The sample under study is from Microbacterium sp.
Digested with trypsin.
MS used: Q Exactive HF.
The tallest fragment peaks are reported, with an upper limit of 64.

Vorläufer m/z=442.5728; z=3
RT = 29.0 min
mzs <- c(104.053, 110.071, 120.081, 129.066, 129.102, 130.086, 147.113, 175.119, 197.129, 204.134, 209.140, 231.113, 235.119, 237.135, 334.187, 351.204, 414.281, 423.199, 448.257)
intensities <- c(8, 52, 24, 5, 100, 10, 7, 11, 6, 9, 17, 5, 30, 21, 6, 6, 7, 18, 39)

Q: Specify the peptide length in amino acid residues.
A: 12 amino acid residues.

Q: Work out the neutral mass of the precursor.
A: Mass (neutral) 1324.697 Da, computed as (m/z − 1.00728) × 3.

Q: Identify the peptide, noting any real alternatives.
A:
  VPHVADMKPFGK (confidence 99%)

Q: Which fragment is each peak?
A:
ion	m/z
y1 +K	147.11
y2 +G	204.13
y3 +F	351.20
y4 +P	448.26
b2 +VP	197.13
b3 +H	334.19
y1-H2O	129.10
y1-NH3	130.09
HV-CO internal	209.14
PH internal	235.12
HV internal	237.14
HVAD internal	423.20
imm M	104.05
imm H	110.07
imm F	120.08

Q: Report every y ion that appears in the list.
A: y1, y2, y3 and y4.

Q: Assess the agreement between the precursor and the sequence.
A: Theory gives m/z 442.5727; the error is then +0.3 ppm.

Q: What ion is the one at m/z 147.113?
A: The peak at m/z 147.113 belongs to y1, i.e. the last residue (K), charge 1+.

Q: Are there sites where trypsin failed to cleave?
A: No missed cleavages.